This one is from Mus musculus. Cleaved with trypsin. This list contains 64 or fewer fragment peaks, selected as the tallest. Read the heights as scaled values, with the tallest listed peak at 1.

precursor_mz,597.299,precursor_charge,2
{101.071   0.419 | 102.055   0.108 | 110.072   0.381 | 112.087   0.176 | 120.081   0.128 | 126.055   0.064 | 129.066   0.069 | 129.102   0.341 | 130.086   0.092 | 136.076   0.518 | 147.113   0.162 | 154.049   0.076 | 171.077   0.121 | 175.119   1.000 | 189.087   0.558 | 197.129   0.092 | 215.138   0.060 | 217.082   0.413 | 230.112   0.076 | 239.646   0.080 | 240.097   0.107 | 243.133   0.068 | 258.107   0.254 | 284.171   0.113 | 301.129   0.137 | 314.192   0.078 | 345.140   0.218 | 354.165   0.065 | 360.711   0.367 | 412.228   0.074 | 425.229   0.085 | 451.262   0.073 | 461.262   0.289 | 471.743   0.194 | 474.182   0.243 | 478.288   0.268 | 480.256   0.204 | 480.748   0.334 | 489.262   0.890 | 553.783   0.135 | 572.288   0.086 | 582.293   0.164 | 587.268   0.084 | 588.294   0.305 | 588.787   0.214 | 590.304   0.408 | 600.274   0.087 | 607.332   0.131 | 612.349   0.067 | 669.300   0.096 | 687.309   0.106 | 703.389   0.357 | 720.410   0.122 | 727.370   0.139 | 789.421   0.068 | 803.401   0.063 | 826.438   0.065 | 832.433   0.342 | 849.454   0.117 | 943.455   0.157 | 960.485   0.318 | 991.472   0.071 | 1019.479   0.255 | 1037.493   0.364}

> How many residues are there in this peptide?
Residue count: 9.

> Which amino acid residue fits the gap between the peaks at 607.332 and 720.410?
Observed difference: 113.078. Matching residue: leucine or isoleucine (L/I). Residue mass: 113.084.

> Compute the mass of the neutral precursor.
1192.583 Da, where the mass equals 2 times (m/z − 1.00728).

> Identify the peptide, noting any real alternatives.
SEQELEFRR
Conf.: 0.99

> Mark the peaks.
175.119 [y1], 478.288 [y3], 607.332 [y4], 720.410 [y5], 360.711 [y5++], 849.454 [y6], 425.229 [y6++], 489.262 [y7++], 553.783 [y8++], 217.082 [b2], 345.140 [b3], 474.182 [b4], 587.268 [b5], 1019.479 [b8], 314.192 [y2-NH3], 461.262 [y3-NH3], 590.304 [y4-NH3], 703.389 [y5-NH3], 832.433 [y6-NH3], 960.485 [y7-NH3], 480.256 [y7-H2O++], 480.748 [y7-NH3++], 189.087 [a2], 588.294 [precursor-H2O++], 588.787 [precursor-NH3++], 215.138 [EL-CO internal], 230.112 [EQ-CO internal], 240.097 [EQ-H2O internal], 243.133 [EL internal], 258.107 [EQ internal], 101.071 [immonium Q], 102.055 [immonium E], 112.087 [immonium R-NH3], 120.081 [immonium F]

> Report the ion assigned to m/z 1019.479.
What appears at m/z 1019.479 is b8, namely the first 8 residues (SEQELEFR), charge 1+.

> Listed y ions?
y1, y3, y4, y5, y6, y7 and y8.

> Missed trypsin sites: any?
missed=1; after R8.

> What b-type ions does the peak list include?
b2, b3, b4, b5 and b8.